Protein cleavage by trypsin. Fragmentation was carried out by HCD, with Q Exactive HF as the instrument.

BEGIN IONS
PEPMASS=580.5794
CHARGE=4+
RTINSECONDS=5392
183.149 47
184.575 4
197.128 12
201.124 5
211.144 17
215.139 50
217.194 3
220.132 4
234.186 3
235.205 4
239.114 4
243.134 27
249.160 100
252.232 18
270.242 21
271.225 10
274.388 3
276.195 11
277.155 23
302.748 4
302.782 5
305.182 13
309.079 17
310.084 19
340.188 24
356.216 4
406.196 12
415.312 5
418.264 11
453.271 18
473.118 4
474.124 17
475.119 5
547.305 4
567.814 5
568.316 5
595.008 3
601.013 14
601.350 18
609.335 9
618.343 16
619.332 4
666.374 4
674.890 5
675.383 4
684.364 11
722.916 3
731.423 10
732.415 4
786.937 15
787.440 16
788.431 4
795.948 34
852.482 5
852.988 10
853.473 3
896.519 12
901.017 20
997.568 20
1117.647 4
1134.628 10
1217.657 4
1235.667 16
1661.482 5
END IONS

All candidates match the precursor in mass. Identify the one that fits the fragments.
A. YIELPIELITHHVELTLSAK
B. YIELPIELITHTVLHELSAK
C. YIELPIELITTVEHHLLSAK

It's B: YIELPIELITHTVLHELSAK. A count of matched b and y ions gives 15 for A, 18 for B and 14 for C.

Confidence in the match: secure
Marked peaks: LP-CO internal 183.149 | IT-H2O internal 197.128 | y2-NH3 201.124 | LP internal 211.144 | IT internal 215.139 | TH internal 239.114 | IE internal 243.134 | a2 249.160 | b2 277.155 | y3 305.182 | ELP internal 340.188 | IEL internal 356.216 | b3 406.196 | y4 418.264 | IELP internal 453.271 | y5 547.305 | y10 2+ 567.814 | y10 2+ isotope 568.316 | y16 3+ 601.013 | y16 3+ isotope 601.350 | y11-H2O 2+ 609.335 | y11 2+ 618.343 | y12-NH3 2+ 666.374 | y12 2+ 674.890 | y6 684.364 | y13-NH3 2+ 722.916 | y13 2+ 731.423 | y14-H2O 2+ 786.937 | y14-NH3 2+ 787.440 | y14 2+ 795.948 | y15 2+ 852.482 | y15 2+ isotope 852.988 | y8 896.519 | y16 2+ 901.017 | y9 997.568 | y10 1134.628 | y11-H2O 1217.657 | y11 1235.667